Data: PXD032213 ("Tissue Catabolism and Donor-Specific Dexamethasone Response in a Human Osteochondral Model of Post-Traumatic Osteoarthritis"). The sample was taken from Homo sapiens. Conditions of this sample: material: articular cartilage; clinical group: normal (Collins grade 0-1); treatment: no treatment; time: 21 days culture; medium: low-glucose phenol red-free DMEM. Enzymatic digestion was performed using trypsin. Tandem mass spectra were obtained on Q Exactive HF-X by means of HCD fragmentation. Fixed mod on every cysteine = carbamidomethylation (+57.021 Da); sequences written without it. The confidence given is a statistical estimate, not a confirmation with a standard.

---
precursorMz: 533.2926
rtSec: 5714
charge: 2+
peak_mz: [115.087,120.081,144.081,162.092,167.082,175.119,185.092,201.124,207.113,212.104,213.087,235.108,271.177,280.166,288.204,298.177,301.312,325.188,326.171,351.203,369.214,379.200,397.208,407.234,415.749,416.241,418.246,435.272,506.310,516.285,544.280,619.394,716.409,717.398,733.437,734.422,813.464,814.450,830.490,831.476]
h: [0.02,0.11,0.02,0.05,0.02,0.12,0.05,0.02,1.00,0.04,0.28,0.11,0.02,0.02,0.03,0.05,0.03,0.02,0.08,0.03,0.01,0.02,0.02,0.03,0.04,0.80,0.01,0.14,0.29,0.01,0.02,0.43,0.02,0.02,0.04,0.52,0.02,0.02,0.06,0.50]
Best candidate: SFPN[Deamidated]LAFIR
Est. probability: 99%
Formula: C51H76N12O13; Precursor mass error: +4.8 ppm; Bonds covered: 7 of 8; From protein: Prolargin (PRELP, P51888); Protein positions: 264-272; Species: Homo sapiens; Stretches of unproven order: S1-F2
Peaks accounted for: [(175.119, "y1"), (288.204, "y2"), (435.272, "y3"), (506.310, "y4"), (619.394, "y5"), (734.422, "y6"), (831.476, "y7"), (416.241, "y7++"), (235.108, "b2"), (271.177, "y2-NH3"), (418.246, "y3-NH3"), (717.398, "y6-NH3"), (814.450, "y7-NH3"), (207.113, "a2"), (185.092, "int PN[Deamidated]-CO"), (213.087, "int PN[Deamidated]"), (326.171, "int PN[Deamidated]L"), (397.208, "int PN[Deamidated]LA"), (544.280, "int PN[Deamidated]LAF"), (120.081, "immonium F")]